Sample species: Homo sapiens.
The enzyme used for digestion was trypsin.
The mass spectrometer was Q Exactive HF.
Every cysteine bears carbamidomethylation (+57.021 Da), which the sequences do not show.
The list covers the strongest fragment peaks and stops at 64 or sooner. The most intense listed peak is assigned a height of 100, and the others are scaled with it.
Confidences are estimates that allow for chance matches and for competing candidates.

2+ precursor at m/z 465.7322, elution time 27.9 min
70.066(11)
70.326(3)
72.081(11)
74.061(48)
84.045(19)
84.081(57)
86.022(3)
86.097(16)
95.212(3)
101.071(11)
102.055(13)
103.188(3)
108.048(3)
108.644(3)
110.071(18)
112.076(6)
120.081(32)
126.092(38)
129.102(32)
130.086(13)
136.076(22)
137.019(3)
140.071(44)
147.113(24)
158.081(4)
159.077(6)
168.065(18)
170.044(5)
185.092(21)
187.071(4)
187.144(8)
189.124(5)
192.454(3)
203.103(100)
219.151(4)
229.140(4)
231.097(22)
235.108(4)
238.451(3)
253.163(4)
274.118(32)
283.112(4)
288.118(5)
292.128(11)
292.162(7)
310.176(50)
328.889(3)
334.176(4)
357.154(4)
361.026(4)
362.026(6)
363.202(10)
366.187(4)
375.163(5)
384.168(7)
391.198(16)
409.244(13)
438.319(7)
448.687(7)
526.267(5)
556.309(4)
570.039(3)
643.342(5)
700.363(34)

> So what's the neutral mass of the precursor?
First m/z − 1.00728, then × 2: 929.450 Da.

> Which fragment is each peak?
72.081 Imm-V, 74.061 a1, 84.045 Imm-E-H2O, 84.081 Imm-K-NH3, 102.055 Imm-E, 120.081 Imm-F, 129.102 y1-H2O, 130.086 y1-NH3, 136.076 Imm-Y, 147.113 y1, 159.077 EG-CO internal, 187.071 EG internal, 203.103 a2, 231.097 b2, 235.108 SF internal, 274.118 GSF-H2O internal, 288.118 b3, 292.128 GSF internal, 292.162 y2-H2O, 310.176 y2, 334.176 SFV internal, 391.198 GSFV internal, 409.244 y3, 556.309 y4, 643.342 y5, 700.363 y6

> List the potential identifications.
TEGSFVYK 99%